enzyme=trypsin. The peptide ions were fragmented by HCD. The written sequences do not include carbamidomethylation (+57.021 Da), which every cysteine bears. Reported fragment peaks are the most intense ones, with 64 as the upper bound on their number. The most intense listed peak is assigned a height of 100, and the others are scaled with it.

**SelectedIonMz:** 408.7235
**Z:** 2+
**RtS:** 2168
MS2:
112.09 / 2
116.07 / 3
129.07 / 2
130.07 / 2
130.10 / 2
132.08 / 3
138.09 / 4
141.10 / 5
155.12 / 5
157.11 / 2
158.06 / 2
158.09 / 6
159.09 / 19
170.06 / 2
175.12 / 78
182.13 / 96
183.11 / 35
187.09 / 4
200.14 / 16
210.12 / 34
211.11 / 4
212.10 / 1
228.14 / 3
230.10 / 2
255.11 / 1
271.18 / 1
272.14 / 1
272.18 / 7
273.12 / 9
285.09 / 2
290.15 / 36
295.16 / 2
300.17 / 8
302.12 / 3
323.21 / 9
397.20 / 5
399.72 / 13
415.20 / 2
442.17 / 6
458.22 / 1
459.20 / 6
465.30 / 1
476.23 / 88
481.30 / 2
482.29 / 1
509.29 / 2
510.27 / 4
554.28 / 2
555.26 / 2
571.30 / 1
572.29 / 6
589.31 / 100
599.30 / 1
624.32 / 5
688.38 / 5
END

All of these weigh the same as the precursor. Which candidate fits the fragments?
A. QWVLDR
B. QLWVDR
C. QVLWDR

Final answer: C, QVLWDR. The number of matched b and y ions is 3 for A, 3 for B and 7 for C.

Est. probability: 99%
Interpreted peaks:
- y1, 175.12
- y2, 290.15
- y3, 476.23
- y4, 589.31
- y4^2, 295.16
- y5, 688.38
- b2, 228.14
- y1-H2O, 157.11
- y1-NH3, 158.09
- y2-H2O, 272.14
- y2-NH3, 273.12
- y3-H2O, 458.22
- y3-NH3, 459.20
- y4-H2O, 571.30
- y4-NH3, 572.29
- b2-H2O, 210.12
- b2-NH3, 211.11
- b3-H2O, 323.21
- b4-H2O, 509.29
- b4-NH3, 510.27
- b5-H2O, 624.32
- a2, 200.14
- parent-H2O^2, 399.72
- int LW-CO, 272.18
- int LW, 300.17
- int WD, 302.12
- int LWD, 415.20
- imm(R-NH3), 112.09
- imm(W), 159.09